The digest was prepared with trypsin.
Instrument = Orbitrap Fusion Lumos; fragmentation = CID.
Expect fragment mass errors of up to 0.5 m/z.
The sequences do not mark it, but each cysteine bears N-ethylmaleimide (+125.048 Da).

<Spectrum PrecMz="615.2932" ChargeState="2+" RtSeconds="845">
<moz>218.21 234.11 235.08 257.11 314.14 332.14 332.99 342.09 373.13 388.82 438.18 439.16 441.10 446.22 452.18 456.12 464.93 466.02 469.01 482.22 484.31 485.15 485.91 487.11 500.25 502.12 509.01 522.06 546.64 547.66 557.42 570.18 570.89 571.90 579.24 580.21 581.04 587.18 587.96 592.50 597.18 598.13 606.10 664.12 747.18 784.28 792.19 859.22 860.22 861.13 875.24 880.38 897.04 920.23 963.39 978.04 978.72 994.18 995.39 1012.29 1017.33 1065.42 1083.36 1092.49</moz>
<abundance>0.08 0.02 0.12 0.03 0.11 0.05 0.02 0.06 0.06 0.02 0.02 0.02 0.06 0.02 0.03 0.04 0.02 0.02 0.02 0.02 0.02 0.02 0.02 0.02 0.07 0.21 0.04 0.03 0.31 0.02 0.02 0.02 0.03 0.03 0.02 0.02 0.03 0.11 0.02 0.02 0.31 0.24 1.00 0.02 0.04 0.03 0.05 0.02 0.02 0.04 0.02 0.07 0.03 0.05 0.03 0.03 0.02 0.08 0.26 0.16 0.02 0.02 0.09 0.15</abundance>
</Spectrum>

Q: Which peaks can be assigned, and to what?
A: 218.21 is y2 +AK; 446.22 is y4 +ID; 880.38 is y8; 995.39 is y9 +D; 1092.49 is y10 +P; 546.64 is y10(2+); 235.08 is b2 +HP; 784.28 is b7; 1012.29 is b9 +ID; 1083.36 is b10 +A; 332.14 is b3-H2O; 1065.42 is b10-H2O; 606.10 is precursor-H2O(2+)

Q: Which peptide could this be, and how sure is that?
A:
1) HPDSEAFIDAK (99%)